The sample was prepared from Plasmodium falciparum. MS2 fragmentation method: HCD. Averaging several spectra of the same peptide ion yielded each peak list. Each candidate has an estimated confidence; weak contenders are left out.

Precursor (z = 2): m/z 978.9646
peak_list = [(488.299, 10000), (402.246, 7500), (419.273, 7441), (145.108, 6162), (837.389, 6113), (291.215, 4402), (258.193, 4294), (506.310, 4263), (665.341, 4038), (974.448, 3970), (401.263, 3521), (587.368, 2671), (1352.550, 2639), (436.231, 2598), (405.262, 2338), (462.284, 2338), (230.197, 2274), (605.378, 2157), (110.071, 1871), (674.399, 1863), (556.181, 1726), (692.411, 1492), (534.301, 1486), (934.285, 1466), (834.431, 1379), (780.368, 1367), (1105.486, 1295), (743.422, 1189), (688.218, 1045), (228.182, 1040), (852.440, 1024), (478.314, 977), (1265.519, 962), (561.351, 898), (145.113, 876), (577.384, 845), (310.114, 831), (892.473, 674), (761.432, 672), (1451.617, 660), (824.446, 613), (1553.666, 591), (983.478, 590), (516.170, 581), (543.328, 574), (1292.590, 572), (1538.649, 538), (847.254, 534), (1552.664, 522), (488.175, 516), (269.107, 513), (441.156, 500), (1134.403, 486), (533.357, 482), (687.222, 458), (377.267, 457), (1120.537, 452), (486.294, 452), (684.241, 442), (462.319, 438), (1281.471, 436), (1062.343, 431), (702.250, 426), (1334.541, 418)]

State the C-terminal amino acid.
That is lysine (K).

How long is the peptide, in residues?
14 amino acid residues.

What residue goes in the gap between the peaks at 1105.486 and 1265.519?
Taking the difference yields 160.033, in agreement with cysteine (C) with carbamidomethylation, residue mass 160.031.

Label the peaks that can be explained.
y1: 291.22
y2: 419.27
y3: 534.30
y4: 665.34
y5: 780.37
y6: 837.39
y7: 974.45
y8: 1105.49
y9: 1265.52
y10: 1352.55
y11: 1451.62
y12: 1552.66
b1: 258.19
b2: 405.26
b3: 506.31
b4: 605.38
b5: 692.41
b6: 852.44
b7: 983.48
b8: 1120.54
b10: 1292.59
b12: 1538.65
y2-18: 401.26
y2-17: 402.25
y10-18: 1334.54
b3-18: 488.30
b4-18: 587.37
b5-18: 674.40
b6-18: 834.43
a1: 230.20
a2: 377.27
a3: 478.31
a4: 577.38
a6: 824.45
internal-MH: 269.11
internal-HGD: 310.11
internal-MHGD: 441.16
internal-SC[Carbamidomethyl]MH: 516.17
immonium H: 110.07
intact tag: 145.11
y12 isotope: 1553.67

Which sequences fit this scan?
[iTRAQ4plex]-LFTVSC[Carbamidomethyl]MHGDMDQK[iTRAQ4plex] (99%)